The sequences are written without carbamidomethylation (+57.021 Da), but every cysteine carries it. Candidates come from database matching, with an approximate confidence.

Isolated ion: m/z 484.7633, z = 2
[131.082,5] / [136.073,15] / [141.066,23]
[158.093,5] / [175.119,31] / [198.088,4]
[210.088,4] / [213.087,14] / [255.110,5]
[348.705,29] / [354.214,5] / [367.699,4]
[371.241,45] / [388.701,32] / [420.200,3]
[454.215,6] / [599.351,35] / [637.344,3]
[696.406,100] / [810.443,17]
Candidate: GTNPDLPVR
Probability: 0.99
Mods: none; Precursor error: +3.5 ppm; Intensity explained: 82%; Cleavages seen: 5 of 8; Protein's organism: Brucella abortus; Observed mass: 967.512 Da
Ion assignments:
[131.082,5] = a2 / [136.073,15] = unassigned / [141.066,23] = b2-H2O
[158.093,5] = y1-NH3 / [175.119,31] = y1 / [198.088,4] = unassigned
[210.088,4] = unassigned / [213.087,14] = internal PD / [255.110,5] = b3-H2O
[348.705,29] = y6++ / [354.214,5] = y3-NH3 / [367.699,4] = unassigned
[371.241,45] = y3 / [388.701,32] = unassigned / [420.200,3] = unassigned
[454.215,6] = unassigned / [599.351,35] = y5 / [637.344,3] = unassigned
[696.406,100] = y6 / [810.443,17] = y7

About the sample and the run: This sample is of Brucella abortus origin. Cells were washed, sonicated in lysis buffer, then proteins were reduced, alkylated and trypsin-digested in solution. Nano-LC C18, 195 min gradient, Q Exactive HF, data-dependent top-15 HCD, label-free quantification with Proteome Discoverer/SEQUEST. Recorded for this sample: strain: 104-M; material: cells. Proteolysis: trypsin.